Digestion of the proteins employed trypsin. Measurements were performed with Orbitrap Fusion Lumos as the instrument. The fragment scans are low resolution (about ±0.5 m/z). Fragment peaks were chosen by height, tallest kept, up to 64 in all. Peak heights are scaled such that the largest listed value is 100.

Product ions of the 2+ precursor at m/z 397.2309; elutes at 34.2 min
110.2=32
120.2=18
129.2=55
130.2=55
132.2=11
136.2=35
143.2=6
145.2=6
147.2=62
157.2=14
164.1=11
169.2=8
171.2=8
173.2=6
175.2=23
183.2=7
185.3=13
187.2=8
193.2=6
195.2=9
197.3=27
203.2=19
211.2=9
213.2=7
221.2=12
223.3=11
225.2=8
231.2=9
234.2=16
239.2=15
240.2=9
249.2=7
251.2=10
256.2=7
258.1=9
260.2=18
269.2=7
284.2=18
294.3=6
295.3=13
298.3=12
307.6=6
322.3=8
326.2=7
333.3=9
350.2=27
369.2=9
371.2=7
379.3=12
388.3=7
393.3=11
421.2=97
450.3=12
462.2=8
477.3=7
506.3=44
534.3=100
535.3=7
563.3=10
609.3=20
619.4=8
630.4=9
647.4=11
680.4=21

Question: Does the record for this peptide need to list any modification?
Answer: Yes. Present: an acetaldehyde adduct on the N-terminus.

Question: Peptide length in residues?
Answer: Its length is 7 residues.

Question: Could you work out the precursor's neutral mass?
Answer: Taking the proton mass 1.00728 off the m/z and then multiplying by 2 gives 792.447 Da.

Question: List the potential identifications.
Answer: (+26)-HGEALLK
Chance of being right: 0.90

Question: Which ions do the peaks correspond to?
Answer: 147.2 -> y1, 260.2 -> y2, 630.4 -> y6, 164.1 -> b1, 221.2 -> b2, 350.2 -> b3, 421.2 -> b4, 534.3 -> b5, 647.4 -> b6, 129.2 -> y1-H2O, 203.2 -> b2-H2O, 136.2 -> a1, 193.2 -> a2, 322.3 -> a3, 393.3 -> a4, 388.3 -> precursor-H2O++, 110.2 -> H immonium, 535.3 -> b5 isotope

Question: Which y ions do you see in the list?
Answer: y1, y2 and y6.

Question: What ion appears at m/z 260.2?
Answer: The annotation at m/z 260.2 is y2, which stands for the last 2 residues (LK), charge 1+.